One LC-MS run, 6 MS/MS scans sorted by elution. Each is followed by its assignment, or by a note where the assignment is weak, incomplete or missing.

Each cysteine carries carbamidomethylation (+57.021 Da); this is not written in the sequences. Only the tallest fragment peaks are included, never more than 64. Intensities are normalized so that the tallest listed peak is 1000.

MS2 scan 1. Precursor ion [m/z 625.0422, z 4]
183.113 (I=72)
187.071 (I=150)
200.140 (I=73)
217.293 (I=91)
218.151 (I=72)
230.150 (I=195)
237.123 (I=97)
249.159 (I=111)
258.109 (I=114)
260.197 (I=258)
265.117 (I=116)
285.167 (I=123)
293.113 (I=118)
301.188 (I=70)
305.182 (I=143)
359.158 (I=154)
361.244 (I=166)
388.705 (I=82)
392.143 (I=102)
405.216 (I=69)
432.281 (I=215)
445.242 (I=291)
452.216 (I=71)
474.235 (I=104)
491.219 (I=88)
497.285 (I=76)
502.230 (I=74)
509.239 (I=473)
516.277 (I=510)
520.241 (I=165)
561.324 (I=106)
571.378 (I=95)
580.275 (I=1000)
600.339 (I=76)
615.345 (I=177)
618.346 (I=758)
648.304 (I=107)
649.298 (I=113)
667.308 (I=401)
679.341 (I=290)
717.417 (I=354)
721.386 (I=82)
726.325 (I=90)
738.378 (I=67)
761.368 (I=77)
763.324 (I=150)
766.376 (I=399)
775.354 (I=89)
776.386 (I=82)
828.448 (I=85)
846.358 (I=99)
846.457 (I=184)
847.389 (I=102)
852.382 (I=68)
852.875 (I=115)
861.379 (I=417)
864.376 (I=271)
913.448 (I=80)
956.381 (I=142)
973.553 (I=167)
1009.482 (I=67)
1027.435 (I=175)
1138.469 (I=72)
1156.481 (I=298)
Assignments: 218.151 -> y(2) +AK; 305.182 -> y(3) +S; 452.216 -> y(4) +M[+15.9949]; 509.239 -> y(5) +G; 580.275 -> y(6) +A; 679.341 -> y(7) +V; 776.386 -> y(8) +P; 388.705 -> y(8)++; 405.216 -> b(3) +KFE; 520.241 -> b(4) +D; 667.308 -> b(5) +F; 766.376 -> b(6) +V; 913.448 -> b(7) +F; 775.354 -> b(13)++; 861.379 -> b(15)++ +N[+0.9840]G; 200.140 -> y(2)-H2O; 445.242 -> y(5)-CH4SO; 516.277 -> y(6)-CH4SO; 615.345 -> y(7)-CH4SO; 502.230 -> b(4)-H2O; 649.298 -> b(5)-H2O; 1009.482 -> b(8)-H2O; 852.382 -> b(15)-H2O++; 852.875 -> b(15)-NH3++; 738.378 -> a(6); 392.143 -> int. FED
Best hit: KFEDFVFNDNHGVN[+0.9840]GPVAGM[+15.9949]SAK, probability 45% or KFEDFVFNDN[+0.9840]HGVNGPVAGM[+15.9949]SAK, probability 35% or KFEDFVFN[+0.9840]DNHGVNGPVAGM[+15.9949]SAK, probability 10%

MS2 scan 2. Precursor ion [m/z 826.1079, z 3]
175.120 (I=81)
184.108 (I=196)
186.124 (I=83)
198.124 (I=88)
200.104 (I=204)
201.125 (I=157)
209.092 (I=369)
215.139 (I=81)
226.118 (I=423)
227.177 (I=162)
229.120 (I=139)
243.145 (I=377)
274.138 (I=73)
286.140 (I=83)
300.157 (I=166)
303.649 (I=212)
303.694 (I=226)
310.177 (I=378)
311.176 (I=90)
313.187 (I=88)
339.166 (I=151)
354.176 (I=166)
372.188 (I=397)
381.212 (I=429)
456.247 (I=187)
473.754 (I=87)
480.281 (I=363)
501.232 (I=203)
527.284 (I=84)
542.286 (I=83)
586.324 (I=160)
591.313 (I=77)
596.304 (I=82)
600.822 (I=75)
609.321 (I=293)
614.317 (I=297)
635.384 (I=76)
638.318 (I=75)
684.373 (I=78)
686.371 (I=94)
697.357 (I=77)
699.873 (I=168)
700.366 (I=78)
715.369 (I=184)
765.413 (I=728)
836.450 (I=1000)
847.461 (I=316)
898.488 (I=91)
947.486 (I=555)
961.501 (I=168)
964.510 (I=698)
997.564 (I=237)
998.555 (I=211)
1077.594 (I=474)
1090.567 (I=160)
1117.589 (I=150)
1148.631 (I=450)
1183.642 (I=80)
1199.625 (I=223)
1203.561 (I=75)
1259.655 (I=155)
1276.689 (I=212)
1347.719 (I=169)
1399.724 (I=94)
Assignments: 310.177 -> y(2) +YK; 381.212 -> y(3) +A; 480.281 -> y(4) +V; 609.321 -> y(5) +E; 765.413 -> y(7) +GV; 836.450 -> y(8) +A; 964.510 -> y(9) +Q; 1077.594 -> y(10) +L; 1148.631 -> y(11) +A; 1276.689 -> y(12) +Q; 1347.719 -> y(13) +A; 243.145 -> b(2) +NK; 372.188 -> b(3) +E; 501.232 -> b(4) +E; 614.317 -> b(5) +L; 715.369 -> b(6) +T; 1199.625 -> b(11); 699.873 -> b(13)++ +QA; 591.313 -> y(5)-H2O; 947.486 -> y(9)-NH3; 473.754 -> y(9)-H2O++; 1259.655 -> y(12)-NH3; 226.118 -> b(2)-NH3; 354.176 -> b(3)-H2O; 596.304 -> b(5)-H2O; 697.357 -> b(6)-H2O; 586.324 -> a(5); 186.124 -> int. GK; 200.104 -> int. AQ; 201.125 -> int. DL-CO; 215.139 -> int. LT; 229.120 -> int. DL; 286.140 -> int. GVE; 300.157 -> int. DLA; 313.187 -> int. LAQ
Best hit: NKEELTGKDLAQALQAGVEVAYK selected as M+1, probability 99%

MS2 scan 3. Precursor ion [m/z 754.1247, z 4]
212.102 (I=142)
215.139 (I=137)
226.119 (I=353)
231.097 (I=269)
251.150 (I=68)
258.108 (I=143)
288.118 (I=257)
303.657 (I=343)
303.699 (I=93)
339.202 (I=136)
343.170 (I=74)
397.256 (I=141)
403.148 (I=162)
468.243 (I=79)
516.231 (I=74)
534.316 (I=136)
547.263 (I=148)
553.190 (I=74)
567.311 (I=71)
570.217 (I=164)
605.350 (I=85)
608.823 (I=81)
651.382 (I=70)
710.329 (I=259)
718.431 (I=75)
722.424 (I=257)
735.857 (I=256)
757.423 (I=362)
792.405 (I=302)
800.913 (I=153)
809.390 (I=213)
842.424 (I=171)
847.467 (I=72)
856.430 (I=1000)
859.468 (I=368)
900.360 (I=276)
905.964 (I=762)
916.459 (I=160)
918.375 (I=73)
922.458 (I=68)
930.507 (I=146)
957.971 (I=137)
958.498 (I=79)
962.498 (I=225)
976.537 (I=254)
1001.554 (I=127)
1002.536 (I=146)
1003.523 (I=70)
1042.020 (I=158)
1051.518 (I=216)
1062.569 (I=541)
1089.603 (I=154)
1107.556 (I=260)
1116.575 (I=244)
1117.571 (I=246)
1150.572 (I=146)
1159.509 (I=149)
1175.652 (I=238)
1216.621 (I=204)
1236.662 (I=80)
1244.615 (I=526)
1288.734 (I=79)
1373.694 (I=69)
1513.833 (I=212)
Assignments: 651.382 -> y(5); 722.424 -> y(6) +A; 859.468 -> y(7) +H; 930.507 -> y(8) +A; 1001.554 -> y(9) +A; 1116.575 -> y(10) +D; 1373.694 -> y(13) +GTV; 231.097 -> b(2) +TE; 288.118 -> b(3) +G; 1117.571 -> y(10) isotope
Best hit: TEGYQGFYHLLSLEGTVDAAHASYIIR selected as M+2, probability 45% or TEGYQ[+0.9840]GFYHLLSLEGTVDAAHASYIIR selected as M+1, probability 40%

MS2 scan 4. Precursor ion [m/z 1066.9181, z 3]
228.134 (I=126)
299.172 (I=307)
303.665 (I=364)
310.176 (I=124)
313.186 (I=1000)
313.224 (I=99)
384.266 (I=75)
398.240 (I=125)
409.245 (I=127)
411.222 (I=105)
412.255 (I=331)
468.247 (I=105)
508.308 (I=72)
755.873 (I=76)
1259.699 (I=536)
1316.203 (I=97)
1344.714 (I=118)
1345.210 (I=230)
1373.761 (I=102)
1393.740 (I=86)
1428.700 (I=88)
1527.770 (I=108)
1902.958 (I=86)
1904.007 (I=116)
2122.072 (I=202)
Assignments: no assignments
Best hit: unidentified

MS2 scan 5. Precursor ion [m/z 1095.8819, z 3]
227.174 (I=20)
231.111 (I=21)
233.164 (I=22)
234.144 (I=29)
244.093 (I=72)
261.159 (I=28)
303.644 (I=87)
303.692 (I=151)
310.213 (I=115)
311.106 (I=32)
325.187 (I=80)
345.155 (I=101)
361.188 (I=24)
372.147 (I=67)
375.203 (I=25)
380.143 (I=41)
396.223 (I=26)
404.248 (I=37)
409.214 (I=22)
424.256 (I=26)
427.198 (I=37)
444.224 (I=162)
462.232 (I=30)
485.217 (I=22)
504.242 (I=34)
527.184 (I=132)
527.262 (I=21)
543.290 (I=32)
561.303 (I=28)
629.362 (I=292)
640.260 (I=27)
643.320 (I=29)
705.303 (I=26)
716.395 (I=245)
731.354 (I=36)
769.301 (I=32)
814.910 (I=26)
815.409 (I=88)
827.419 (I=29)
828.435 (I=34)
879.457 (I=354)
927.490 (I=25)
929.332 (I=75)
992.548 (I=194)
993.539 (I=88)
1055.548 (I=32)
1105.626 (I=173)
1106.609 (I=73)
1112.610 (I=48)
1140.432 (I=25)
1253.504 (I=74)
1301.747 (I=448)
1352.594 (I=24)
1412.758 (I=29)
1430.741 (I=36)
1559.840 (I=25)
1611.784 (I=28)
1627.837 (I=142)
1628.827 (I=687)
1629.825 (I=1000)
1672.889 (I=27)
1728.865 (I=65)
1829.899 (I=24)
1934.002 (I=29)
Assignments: 234.144 -> y(2) +SK; 404.248 -> y(4) +GL; 629.362 -> y(6) +PQ; 716.395 -> y(7) +S; 879.457 -> y(8) +Y; 992.548 -> y(9) +I; 1105.626 -> y(10) +L; 1301.747 -> y(12) +PV; 1672.889 -> y(15) +NEQ; 380.143 -> b(3) +SEY; 527.184 -> b(4) +M[+15.9949]; 640.260 -> b(5) +I; 769.301 -> b(6) +E; 929.332 -> b(7) +C; 1140.432 -> b(9) +PN; 1253.504 -> b(10) +L; 1352.594 -> b(11) +V; 1412.758 -> y(13)-NH3; 828.435 -> y(15)-NH3++; 310.213 -> int. PVL; 325.187 -> int. PNL; 375.203 -> int. FIN; 396.223 -> int. PQGL; 424.256 -> int. PNLV; 485.217 -> int. CPNL; 504.242 -> int. FINE
Best hit: SEYM[+15.9949]IECPNLVFINEQPVLIYSPQGLSK selected as M+1, probability 98%

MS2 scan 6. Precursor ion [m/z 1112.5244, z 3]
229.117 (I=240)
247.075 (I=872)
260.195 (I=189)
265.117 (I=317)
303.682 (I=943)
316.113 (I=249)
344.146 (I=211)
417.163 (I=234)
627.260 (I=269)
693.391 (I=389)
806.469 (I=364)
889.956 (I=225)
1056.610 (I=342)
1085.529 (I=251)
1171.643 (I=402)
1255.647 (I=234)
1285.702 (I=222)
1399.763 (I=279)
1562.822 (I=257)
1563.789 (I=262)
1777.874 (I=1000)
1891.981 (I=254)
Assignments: 260.195 -> y(2) +LK; 1562.822 -> y(12); 265.117 -> b(2) +YT
Best hit: YTESKQDEMILDFDGTEINYPRNEWLK selected as M+1, probability 55%

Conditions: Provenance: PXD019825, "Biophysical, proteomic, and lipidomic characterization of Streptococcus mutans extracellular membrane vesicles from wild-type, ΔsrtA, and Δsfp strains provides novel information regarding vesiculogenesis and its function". The sample is from Streptococcus mutans serotype C. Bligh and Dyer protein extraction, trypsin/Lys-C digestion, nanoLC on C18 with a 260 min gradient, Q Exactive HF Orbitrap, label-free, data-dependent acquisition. Recorded for this sample: material: cytoplasmic membrane; medium: Terleckyj defined medium; genotype: wild type. Digestion of the proteins employed trypsin. The experiment used Q Exactive HF as its mass spectrometer.